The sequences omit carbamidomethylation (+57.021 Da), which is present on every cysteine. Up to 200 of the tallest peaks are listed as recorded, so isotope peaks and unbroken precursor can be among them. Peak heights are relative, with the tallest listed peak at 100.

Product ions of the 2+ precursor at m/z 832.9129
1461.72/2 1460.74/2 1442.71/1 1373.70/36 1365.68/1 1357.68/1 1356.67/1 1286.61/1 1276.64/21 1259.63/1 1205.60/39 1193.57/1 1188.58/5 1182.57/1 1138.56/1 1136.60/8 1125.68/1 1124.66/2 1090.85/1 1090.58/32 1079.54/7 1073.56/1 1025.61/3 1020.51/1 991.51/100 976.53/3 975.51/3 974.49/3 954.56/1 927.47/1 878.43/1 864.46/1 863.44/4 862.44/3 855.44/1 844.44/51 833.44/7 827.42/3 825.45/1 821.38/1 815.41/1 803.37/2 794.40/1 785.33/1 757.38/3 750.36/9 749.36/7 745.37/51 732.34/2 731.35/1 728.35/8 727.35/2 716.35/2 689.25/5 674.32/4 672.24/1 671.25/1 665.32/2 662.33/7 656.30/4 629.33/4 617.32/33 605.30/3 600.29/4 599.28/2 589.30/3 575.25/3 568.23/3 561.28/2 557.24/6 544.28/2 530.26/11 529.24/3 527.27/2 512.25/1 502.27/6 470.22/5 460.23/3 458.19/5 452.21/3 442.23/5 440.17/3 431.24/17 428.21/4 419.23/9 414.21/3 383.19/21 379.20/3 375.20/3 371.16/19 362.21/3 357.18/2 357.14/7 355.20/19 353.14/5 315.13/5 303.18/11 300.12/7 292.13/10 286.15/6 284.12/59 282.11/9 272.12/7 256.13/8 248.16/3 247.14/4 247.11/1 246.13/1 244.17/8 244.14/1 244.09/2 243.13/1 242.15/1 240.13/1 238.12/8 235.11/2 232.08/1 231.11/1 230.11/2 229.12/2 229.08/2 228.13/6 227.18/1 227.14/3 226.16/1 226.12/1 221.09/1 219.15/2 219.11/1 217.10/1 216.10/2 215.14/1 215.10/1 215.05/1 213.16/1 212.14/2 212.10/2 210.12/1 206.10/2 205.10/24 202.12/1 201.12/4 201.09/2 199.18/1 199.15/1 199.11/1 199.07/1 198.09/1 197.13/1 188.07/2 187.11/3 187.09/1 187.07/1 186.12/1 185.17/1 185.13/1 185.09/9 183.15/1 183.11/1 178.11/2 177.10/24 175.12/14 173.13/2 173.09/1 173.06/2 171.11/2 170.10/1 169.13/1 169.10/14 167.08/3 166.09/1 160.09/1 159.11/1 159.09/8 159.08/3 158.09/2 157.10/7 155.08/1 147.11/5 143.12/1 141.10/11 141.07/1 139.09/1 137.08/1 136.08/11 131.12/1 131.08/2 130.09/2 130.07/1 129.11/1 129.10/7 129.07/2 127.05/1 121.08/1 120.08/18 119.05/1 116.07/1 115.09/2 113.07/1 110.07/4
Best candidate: GFSPADVFVQWQQR
Match confidence: 99%
Also possible: none close
Modified residues: none | Monoisotopic mass: 1663.8107 Da | Precursor error: +0.3 ppm | Intensity explained: 68% | Bond coverage: 12 of 13 | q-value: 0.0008 | Precursor neutral mass: 1663.811 Da | Order taken from the database: G1-F2
Peak assignments: 120.08 = imm F, 121.08 = imm F iso1, 129.11 = imm R, 141.10 = internal PA-CO, 157.10 = internal SP-CO, 158.09 = y1-NH3, 159.08 = internal AD-CO, 159.09 = imm W, 160.09 = imm W iso1, 167.08 = internal SP-H2O, 169.10 = internal PA, 170.10 = internal PA iso1, 175.12 = y1, 177.10 = a2, 178.11 = a2 iso1, 185.09 = internal SP, 187.07 = internal AD, 187.09 = b2-H2O, 187.11 = internal DV-CO, 205.10 = b2, 206.10 = b2 iso1, 215.10 = internal DV, 217.10 = internal FS-H2O, 219.15 = internal VF-CO, 228.13 = internal VQ, 235.11 = internal FS, 238.12 = internal SPA-H2O, 247.14 = internal VF, 256.13 = internal SPA, 284.12 = internal PAD, 292.13 = b3, 303.18 = y2, 371.16 = internal SPAD, 375.20 = internal FVQ, 383.19 = internal PADV, 414.21 = y3-NH3, 431.24 = y3, 530.26 = internal PADVF, 557.24 = b6-H2O, 575.25 = b6, 600.29 = y4-NH3, 617.32 = y4, 629.33 = internal PADVFV, 656.30 = b7-H2O, 674.32 = b7, 728.35 = y5-NH3, 745.37 = y5, 803.37 = b8-H2O, 821.38 = b8, 827.42 = y6-NH3, 844.44 = y6, 974.49 = y7-NH3, 991.51 = y7, 1073.56 = y8-NH3, 1090.58 = y8, 1188.58 = y9-NH3, 1205.60 = y9, 1259.63 = y10-NH3, 1276.64 = y10, 1356.67 = y11-NH3, 1373.70 = y11, 1442.71 = y12-H2O

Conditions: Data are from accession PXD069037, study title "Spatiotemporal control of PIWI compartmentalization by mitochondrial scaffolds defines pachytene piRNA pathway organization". The sample was sourced from Mus musculus. The sample: material: testis; genotype: wild type; time: adult; extract: immunoprecipitate. Digestion enzyme: trypsin. Data were collected on Q Exactive. Charge deconvolution was applied to those fragments whose charge was readable.